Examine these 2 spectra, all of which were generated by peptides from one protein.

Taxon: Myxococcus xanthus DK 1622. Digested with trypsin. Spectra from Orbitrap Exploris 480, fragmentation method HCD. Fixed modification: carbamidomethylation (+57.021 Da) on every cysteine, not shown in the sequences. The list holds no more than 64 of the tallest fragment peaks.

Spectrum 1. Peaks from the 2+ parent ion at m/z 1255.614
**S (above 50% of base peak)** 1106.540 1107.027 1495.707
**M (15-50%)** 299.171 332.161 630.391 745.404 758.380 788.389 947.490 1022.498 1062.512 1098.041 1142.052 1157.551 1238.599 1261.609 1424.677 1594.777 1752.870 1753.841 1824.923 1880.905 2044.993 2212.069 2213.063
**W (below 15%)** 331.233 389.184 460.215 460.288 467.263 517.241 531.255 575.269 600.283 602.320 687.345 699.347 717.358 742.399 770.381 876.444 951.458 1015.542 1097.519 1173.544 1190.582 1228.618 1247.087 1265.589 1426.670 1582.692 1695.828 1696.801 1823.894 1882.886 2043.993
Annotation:
y3	331.233
y6	630.391
y7	745.404
y8	876.444
y9	947.490
y10	1062.512
y11	1190.582
y12	1261.609
y13	1424.677
y14	1495.707
y15	1594.777
y16	1695.828
y17	1752.870
y18	1823.894
y19	1880.905
y20	2043.993
y20 2+	1022.498
y22	2212.069
y22 2+	1106.540
y23 2+	1142.052
b3	299.171
b5	467.263
b7	687.345
b8	758.380
y11-NH3	1173.544
y22-H2O 2+	1097.519
y22-NH3 2+	1098.041
parent-NH3 2+	1247.087
int. PAY	332.161
int. PAYG	389.184
int. PAYGAG	517.241
y22 M+1	2213.063
Proposed sequence: NIAPAYGAGTVAYAQDAMN[Deamidated]GLELAK
Assignment confidence: very high

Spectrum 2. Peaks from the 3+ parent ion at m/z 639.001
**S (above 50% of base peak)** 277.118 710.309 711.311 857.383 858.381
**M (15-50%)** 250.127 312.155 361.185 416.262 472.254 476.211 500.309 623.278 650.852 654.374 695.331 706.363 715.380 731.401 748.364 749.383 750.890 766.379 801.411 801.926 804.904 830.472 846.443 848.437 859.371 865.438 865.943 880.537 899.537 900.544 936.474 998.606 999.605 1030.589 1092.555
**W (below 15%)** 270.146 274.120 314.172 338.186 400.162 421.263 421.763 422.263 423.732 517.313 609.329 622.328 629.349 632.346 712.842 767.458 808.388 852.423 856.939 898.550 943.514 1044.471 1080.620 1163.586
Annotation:
y3	416.262
y4	517.313
y5	654.374
y6	767.458
y7	880.537
y9	1080.620
y11 2+	650.852
y12 2+	715.380
y13 2+	750.890
y14 2+	801.411
y15 2+	865.943
b3	314.172
y12-H2O 2+	706.363
y15-H2O 2+	856.939
Proposed sequence: ALETAEGYAELLHTQLR
Assignment confidence: very high

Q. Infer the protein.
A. Methionine synthase (metH, Q1DAW7).

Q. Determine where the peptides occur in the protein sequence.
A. NIAPAYGAGTVAYAQDAMNGLELAK (806-830), ALETAEGYAELLHTQLR (1053-1069).

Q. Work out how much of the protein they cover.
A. The peptides cover 42 of the 1152 residues, i.e. 4%.